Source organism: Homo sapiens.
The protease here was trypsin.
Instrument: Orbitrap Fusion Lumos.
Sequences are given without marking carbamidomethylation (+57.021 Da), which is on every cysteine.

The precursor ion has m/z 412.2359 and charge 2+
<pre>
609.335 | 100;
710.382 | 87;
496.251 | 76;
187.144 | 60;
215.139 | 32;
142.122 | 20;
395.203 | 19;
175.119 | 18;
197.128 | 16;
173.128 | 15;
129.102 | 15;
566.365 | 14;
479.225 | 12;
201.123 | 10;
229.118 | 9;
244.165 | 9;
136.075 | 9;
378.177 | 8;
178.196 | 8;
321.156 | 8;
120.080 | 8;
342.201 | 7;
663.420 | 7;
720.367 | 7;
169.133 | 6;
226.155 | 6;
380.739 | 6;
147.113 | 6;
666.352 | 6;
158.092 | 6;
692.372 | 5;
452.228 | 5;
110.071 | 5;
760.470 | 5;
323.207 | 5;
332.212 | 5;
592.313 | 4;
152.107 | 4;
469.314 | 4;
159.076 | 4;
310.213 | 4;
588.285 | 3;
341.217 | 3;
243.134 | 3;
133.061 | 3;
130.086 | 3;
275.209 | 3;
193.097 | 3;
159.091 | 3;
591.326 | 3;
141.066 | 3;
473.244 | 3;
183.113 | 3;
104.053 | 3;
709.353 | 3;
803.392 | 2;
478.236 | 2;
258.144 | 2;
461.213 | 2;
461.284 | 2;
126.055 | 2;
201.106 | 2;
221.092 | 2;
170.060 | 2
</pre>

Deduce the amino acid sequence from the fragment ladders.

A precursor at m/z 412.2359 with charge 2+ means a neutral mass of 822.457 Da.

y ladder from the C-terminus, baseline water + proton = 19.018:
y1 175.119: +156.101 = R
y3 395.203: +220.084 = a mass that would fit G + Y
y4 496.251: +101.048 = T
y5 609.335: +113.084 = L/I
y6 710.382: +101.047 = T
Intact peptide (MH+) less the final y ion: 113.08 = L/I

These steps get as far as LTLT{220.084}R, leaving the gaps open. L stands for leucine or isoleucine, which have the same mass.

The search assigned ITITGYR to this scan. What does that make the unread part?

Gap 220.084 -> GY (220.085)
Whole peptide: calculated 822.460 Da, measured 822.457.

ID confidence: 99%
Labelled peaks: {"Y immonium": 136.08, "int. TG-H2O": 141.07, "y1-NH3": 158.09, "int. TG": 159.08, "y1": 175.12, "a2": 187.14, "int. GY-CO": 193.10, "b2-H2O": 197.13, "b2": 215.14, "int. GY": 221.09, "b3-H2O": 310.21, "y2-NH3": 321.16, "y3-NH3": 378.18, "y3": 395.20, "y4-H2O": 478.24, "y4-NH3": 479.23, "y4": 496.25, "y5-H2O": 591.33, "y5-NH3": 592.31, "y5": 609.34, "y6-H2O": 692.37, "y6": 710.38}